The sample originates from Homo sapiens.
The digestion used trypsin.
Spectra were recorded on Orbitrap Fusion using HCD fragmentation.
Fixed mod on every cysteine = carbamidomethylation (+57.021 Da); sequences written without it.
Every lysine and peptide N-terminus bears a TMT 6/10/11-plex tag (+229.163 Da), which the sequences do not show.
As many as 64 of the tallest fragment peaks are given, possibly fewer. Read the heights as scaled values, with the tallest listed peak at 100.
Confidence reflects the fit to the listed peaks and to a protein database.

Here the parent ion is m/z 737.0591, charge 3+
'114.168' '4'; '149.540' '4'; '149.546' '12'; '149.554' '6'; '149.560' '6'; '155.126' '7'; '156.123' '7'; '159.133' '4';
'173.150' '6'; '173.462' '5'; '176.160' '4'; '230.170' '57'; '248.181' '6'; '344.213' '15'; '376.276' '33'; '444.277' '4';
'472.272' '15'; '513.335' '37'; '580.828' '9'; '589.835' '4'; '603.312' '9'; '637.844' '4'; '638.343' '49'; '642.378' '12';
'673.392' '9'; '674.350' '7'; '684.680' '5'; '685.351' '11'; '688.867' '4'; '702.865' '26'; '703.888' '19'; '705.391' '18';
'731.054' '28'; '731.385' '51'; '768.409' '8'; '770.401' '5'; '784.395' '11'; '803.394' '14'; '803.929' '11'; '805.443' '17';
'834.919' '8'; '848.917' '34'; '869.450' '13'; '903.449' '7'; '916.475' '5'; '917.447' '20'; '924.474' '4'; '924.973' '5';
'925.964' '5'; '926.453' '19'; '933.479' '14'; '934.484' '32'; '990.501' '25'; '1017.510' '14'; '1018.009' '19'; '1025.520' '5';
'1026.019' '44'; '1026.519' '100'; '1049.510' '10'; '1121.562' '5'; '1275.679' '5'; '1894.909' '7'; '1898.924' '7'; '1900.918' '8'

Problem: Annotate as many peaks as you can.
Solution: {"376.276": "y_1", "513.335": "y_2", "642.378": "y_3", "805.443": "y_4", "934.484": "y_5", "1049.510": "y_6", "703.888": "y_7++", "768.409": "y_8++", "803.929": "y_9++", "869.450": "y_10++", "933.479": "y_11++", "344.213": "b_1", "472.272": "b_2", "603.312": "b_3", "674.350": "b_4", "803.394": "b_5", "580.828": "b_6++", "1275.679": "b_7", "638.343": "b_7++", "702.865": "b_8++", "784.395": "b_9++", "848.917": "b_10++", "917.447": "b_11++", "916.475": "y_5-H2O", "924.474": "y_11-H2O++", "924.973": "y_11-NH3++", "444.277": "a_2", "731.054": "parent-H2O+++", "731.385": "parent-NH3+++", "230.170": "tag ion"}

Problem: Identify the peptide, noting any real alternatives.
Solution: NQMAEKDEYEHK
Reliability: very strong, 99%